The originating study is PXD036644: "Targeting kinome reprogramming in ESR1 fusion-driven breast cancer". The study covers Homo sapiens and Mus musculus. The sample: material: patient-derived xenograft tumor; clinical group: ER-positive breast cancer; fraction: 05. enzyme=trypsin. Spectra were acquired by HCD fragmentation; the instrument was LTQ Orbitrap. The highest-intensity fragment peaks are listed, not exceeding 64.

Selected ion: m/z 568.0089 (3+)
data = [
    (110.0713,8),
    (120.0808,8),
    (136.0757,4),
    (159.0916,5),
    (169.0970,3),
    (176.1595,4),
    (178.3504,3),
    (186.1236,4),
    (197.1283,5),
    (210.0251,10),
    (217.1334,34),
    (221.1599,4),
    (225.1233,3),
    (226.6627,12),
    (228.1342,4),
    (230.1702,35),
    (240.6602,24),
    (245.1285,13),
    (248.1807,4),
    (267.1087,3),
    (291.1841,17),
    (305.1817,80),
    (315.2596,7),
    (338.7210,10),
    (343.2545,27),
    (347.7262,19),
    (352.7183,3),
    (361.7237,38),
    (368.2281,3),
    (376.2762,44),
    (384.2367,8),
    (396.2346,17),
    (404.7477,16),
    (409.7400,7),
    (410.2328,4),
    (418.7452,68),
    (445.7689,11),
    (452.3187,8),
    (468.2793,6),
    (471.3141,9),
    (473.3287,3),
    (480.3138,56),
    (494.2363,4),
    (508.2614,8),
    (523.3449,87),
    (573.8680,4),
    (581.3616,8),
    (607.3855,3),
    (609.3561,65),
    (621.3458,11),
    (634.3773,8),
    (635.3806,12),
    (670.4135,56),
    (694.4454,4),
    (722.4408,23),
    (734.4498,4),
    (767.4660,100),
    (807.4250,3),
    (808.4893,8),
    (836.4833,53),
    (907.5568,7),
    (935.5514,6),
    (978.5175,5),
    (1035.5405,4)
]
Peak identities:
- 376.2762: y1 +K[TMT6plex]
- 523.3449: y2 +F
- 670.4135: y3 +F
- 767.4660: y4 +P
- 384.2367: y4(2+)
- 343.2545: b1 +[TMT6plex]-L
- 480.3138: b2 +H
- 240.6602: b2(2+)
- 609.3561: b3 +E
- 305.1817: b3(2+)
- 722.4408: b4 +L
- 361.7237: b4(2+)
- 836.4833: b5 +N
- 418.7452: b5(2+)
- 935.5514: b6 +V
- 468.2793: b6(2+)
- 352.7183: b4-18(2+)
- 409.7400: b5-18(2+)
- 410.2328: b5-17(2+)
- 315.2596: a1
- 452.3187: a2
- 581.3616: a3
- 694.4454: a4
- 808.4893: a5
- 907.5568: a6
- 197.1283: int(VP)
- 217.1334: int(PF-28)
- 228.1342: int(LN)
- 245.1285: int(PF)
- 267.1087: int(HE)
- 494.2363: int(HELN)
- 110.0713: immonium H
- 120.0808: immonium F
- 230.1702: intact tag
Likeliest peptide: [TMT6plex]-LHELNVPFFK[TMT6plex] (confidence 0.99)
PTMs: a TMT 6/10/11-plex tag on the N-terminus and a TMT 6/10/11-plex tag on K10 | Calculated monoisotopic mass: 1701.0020 Da | Intensity explained: 80% | Backbone bonds with an ion: 9 of 9 | Observed mass: 1701.005 Da